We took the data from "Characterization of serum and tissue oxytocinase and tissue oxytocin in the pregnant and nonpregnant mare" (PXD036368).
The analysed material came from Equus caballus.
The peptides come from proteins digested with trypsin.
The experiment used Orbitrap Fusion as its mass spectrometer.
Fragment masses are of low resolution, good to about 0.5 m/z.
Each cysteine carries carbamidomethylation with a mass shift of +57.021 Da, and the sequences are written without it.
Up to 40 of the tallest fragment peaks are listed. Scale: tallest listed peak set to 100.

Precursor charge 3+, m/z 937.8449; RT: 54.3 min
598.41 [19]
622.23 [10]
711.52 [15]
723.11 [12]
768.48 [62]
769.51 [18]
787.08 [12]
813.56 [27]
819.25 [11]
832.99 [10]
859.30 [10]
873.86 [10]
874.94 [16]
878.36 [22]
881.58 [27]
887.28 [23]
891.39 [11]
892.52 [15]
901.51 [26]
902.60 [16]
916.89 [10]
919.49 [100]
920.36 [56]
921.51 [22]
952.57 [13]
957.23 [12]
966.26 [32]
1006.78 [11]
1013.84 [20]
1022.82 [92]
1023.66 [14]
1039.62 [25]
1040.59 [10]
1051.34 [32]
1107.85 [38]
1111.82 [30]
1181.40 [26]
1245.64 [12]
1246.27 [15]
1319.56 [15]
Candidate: GQIYQPLPHSPQLLSISALGLFEFR
Reliability: firm, 99%
Error: +0.3 ppm | Share of listed intensity explained: 57% | Backbone bonds with an ion: 12 of 24 | Protein: Bile acid-CoA:amino acid N-acyltransferase (BAAT, F7CVD9) | Taxon: Equus caballus | Residues whose order the peaks leave open: G1-Q5, P6-L7, P8-L14, S15-I16
Peak labels:
598.41 [19] (y4)
622.23 [10] (n/a)
711.52 [15] (y5)
723.11 [12] (n/a)
768.48 [62] (y6)
769.51 [18] (y6 13C)
787.08 [12] (b14++)
813.56 [27] (n/a)
819.25 [11] (n/a)
832.99 [10] (n/a)
859.30 [10] (n/a)
873.86 [10] (n/a)
874.94 [16] (n/a)
878.36 [22] (n/a)
881.58 [27] (y7)
887.28 [23] (b16++)
891.39 [11] (n/a)
892.52 [15] (n/a)
901.51 [26] (n/a)
902.60 [16] (n/a)
916.89 [10] (n/a)
919.49 [100] (n/a)
920.36 [56] (n/a)
921.51 [22] (n/a)
952.57 [13] (y8)
957.23 [12] (b18-H2O++)
966.26 [32] (b18++)
1006.78 [11] (y18++)
1013.84 [20] (b19-H2O++)
1022.82 [92] (b19++)
1023.66 [14] (n/a)
1039.62 [25] (y9)
1040.59 [10] (y9 13C)
1051.34 [32] (b20++)
1107.85 [38] (b21++)
1111.82 [30] (y20++)
1181.40 [26] (b22++)
1245.64 [12] (b23++)
1246.27 [15] (n/a)
1319.56 [15] (b24++)